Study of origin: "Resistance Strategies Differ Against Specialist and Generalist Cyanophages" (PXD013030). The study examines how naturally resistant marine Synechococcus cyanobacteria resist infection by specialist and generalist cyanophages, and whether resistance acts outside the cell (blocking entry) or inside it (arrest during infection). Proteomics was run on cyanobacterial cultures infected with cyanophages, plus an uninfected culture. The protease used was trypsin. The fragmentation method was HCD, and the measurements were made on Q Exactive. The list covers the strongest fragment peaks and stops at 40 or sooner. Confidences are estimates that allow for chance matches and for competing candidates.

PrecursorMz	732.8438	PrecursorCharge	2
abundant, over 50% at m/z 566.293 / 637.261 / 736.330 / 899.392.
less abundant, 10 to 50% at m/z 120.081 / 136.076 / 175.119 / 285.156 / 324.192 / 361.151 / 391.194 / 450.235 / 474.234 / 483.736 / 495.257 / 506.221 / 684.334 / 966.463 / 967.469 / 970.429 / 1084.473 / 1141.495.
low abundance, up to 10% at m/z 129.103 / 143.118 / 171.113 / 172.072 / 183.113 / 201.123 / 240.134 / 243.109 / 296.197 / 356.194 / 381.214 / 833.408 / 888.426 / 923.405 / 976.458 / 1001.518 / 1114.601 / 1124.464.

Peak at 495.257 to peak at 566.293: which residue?
Observed difference: 71.036. Matching residue: alanine (A). Residue mass: 71.037.

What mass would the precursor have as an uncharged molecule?
M = (m/z − 1.00728) × 2 = 1463.673 Da.

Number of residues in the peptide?
Number of residues: 13.

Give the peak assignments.
* 175.119 = y1
* 391.194 = y3
* 506.221 = y4
* 637.261 = y5
* 736.330 = y6
* 899.392 = y7
* 970.429 = y8
* 1084.473 = y9
* 1141.495 = y10
* 324.192 = b3
* 381.214 = b4
* 495.257 = b5
* 566.293 = b6
* 1124.464 = y10-NH3
* 183.113 = a2
* 296.197 = a3
* 143.118 = int(LG-CO)
* 171.113 = int(LG)
* 172.072 = int(GN)
* 243.109 = int(GNA)
* 285.156 = int(LGN)
* 356.194 = int(LGNA)
* 136.076 = imm(Y)

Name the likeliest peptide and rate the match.
[Gln->pyro-Glu]-QVLGNAYVMDSER 99%

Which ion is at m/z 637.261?
Ion: y5. m/z: 637.261. Corresponds to the last 5 residues (MDSER), charge 1+.

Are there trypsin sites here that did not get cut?
Missed sites: 0.